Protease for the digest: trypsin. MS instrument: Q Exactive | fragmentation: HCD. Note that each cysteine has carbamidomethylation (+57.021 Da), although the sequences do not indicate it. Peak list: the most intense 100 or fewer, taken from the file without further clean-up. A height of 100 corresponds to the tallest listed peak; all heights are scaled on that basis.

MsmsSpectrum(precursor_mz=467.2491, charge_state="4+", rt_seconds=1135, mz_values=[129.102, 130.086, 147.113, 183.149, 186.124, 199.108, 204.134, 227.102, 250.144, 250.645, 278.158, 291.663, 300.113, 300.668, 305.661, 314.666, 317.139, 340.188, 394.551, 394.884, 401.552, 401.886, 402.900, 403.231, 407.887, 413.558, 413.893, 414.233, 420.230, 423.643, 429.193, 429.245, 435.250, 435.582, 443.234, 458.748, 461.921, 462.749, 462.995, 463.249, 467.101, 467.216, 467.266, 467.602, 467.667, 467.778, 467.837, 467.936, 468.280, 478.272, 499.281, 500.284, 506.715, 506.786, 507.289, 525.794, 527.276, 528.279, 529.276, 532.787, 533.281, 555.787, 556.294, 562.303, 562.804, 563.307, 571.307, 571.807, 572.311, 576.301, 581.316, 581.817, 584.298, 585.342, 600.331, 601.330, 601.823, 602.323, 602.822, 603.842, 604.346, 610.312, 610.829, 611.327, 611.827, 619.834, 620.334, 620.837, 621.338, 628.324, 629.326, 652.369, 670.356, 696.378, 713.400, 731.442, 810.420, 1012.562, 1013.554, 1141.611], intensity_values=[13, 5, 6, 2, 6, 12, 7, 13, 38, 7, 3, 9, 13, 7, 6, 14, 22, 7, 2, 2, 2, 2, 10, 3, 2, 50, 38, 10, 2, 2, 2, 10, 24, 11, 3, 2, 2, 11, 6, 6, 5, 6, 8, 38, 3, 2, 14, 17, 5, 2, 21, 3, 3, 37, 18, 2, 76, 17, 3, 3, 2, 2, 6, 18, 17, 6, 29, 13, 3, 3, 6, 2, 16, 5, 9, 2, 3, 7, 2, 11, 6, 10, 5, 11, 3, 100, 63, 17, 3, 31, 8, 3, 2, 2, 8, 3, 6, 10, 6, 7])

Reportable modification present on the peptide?
Yes. Present: a diglycine remnant of ubiquitin on K9.

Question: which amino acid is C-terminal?
Lysine (K).

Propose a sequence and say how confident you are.
  CRPLTPEGK[+114.0429]QRPQGK - high, 99%

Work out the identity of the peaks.
y1-H2O (129.102), y1-NH3 (130.086), y1 (147.113), y2-H2O (186.124), int(TP) (199.108), y2 (204.134), int(PE) (227.102), b2-NH3 (300.113), b5-H2O++ (305.661), b5++ (314.666), b2 (317.139), y10+++ (413.558), y10+++ 13C (413.893), y4 (429.245), precursor-H2O++++ (462.749), precursor-NH3++++ (462.995), precursor-NH3++++ 13C (463.249), y7++ (478.272), a4 (499.281), a4 13C (500.284), y8++ (506.786), y8++ 13C (507.289), b4 (527.276), b4 13C (528.279), y9-H2O++ (562.303), y9-H2O++ 13C (562.804), y9-H2O++ 13C2 (563.307), y9++ (571.307), y9++ 13C (571.807), y9++ 13C2 (572.311), y5 (585.342), a5 (600.331), a5 13C (601.330), b5-H2O (610.312), y10-H2O++ (610.829), y10++ (619.834), y10++ 13C (620.334), y10++ 13C2 (620.837), y10++ 13C3 (621.338), b5 (628.324), b5 13C (629.326), y11++ (670.356), y6-NH3 (696.378), y6 (713.400), int(PEGK[+114.0429]QR) (810.420), y8 (1012.562), y9 (1141.611)

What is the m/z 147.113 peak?
The signal at m/z 147.113 is annotated y1: the last residue (K), charge 1+.

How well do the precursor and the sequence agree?
Referenced to the computed m/z of 467.2495, the error is -0.9 ppm.

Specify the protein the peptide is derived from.
NPC intracellular cholesterol transporter 1 (Npc1, O35604), residues 979 to 993.